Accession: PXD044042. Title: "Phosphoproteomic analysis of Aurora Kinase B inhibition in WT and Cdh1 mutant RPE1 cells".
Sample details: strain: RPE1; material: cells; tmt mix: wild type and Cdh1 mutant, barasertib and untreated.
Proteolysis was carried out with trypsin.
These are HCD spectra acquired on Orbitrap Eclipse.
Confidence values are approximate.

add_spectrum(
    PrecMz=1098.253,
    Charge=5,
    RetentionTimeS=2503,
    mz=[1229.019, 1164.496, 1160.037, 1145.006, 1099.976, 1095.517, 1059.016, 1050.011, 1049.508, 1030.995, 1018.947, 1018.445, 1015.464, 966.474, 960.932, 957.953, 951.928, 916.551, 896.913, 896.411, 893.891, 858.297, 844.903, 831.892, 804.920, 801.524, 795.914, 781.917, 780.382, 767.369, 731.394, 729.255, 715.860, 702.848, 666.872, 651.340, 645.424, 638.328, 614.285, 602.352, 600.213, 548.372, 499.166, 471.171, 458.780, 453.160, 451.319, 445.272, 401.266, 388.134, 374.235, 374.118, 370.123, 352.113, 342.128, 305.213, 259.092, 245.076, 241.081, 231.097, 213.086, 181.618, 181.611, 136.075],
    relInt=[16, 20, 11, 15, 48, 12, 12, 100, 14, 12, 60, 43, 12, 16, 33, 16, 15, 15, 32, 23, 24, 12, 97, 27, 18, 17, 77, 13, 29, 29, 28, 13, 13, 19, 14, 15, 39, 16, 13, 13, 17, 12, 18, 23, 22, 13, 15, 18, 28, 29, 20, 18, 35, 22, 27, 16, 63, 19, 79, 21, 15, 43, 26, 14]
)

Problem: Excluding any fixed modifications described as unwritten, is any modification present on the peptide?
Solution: Yes, it is modified: a TMTpro tag on the N-terminus, phosphorylation on S1, phosphorylation on S5, a TMTpro tag on K7 and a TMTpro tag on K37.

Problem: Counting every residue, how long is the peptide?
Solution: Number of residues: 37.

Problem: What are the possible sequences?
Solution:
- [TMTpro]-S[Phospho]AAGS[Phospho]EK[TMTpro]EEEPEDEEEEEEEEEYDEEEEEEDDDRPPK[TMTpro] 99%

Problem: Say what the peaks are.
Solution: imm Y = 136.08; internal EE-CO = 231.10; internal EE-H2O = 241.08; internal ED = 245.08; internal EE = 259.09; intact tag = 305.21; internal PED = 342.13; internal EEE-H2O = 370.12; internal EDE = 374.12; internal EEE = 388.13; y4^2 = 401.27; b2-H3PO4 = 445.27; y1 = 451.32; y5^2 = 458.78; internal EPED = 471.17; y2 = 548.37; internal PEDEE = 600.21; b3 = 614.29; y8^2 = 638.33; y3 = 645.42; b7-H3PO4^2 = 651.34; y9^2 = 702.85; b8-H3PO4^2 = 715.86; internal PEDEEE = 729.26; y10^2 = 767.37; b9-H3PO4^2 = 780.38; y4 = 801.52; y11^2 = 831.89; b10-H3PO4^2 = 844.90; b10^2 = 893.89; y12^2 = 896.41; y12^2+i = 896.91; y5 = 916.55; y13-H2O^2 = 951.93; b12-H3PO4^2 = 957.95; y13^2 = 960.93; b13-H3PO4^2 = 1015.46; y14^2 = 1018.45; y14^2+i = 1018.95; y15^2 = 1099.98; y16^2 = 1164.50; y17^2 = 1229.02

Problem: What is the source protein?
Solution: Transcription elongation factor SPT5 (SUPT5H, O00267), residues 32 to 68.

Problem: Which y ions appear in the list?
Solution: y1, y2, y3, y4, y5, y8, y9, y10, y11, y12, y13, y14, y15, y16 and y17.

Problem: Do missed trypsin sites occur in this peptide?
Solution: The sequence shows 1: after K7.

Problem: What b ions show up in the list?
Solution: b3 and b10.